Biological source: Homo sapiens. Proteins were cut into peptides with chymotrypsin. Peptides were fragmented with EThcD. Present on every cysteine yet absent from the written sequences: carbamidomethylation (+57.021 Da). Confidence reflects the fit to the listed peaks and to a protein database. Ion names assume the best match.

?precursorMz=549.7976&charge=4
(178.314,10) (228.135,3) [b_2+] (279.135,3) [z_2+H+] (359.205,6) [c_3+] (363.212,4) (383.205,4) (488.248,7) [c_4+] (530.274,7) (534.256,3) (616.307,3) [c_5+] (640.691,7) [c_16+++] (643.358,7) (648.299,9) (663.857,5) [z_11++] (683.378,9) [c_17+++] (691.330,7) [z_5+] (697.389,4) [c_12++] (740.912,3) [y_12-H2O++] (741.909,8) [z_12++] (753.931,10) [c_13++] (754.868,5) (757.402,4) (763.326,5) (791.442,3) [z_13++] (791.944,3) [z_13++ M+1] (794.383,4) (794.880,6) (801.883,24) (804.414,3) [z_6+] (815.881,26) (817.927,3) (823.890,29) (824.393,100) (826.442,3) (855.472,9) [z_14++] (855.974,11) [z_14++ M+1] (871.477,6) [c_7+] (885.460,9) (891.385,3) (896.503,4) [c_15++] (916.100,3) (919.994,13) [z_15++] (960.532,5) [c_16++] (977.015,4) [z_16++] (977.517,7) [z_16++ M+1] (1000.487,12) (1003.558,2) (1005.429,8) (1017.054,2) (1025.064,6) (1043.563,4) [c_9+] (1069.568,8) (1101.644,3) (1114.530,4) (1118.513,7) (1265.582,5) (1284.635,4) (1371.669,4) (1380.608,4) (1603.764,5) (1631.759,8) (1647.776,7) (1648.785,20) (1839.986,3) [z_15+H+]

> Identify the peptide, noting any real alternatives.
1. INNEQVRTARPPLREQQF 99%

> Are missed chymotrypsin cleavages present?
The missed-cleavage count is 1, with no cut after L13.

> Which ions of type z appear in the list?
z5, z6, z11, z12, z13, z14, z15 and z16.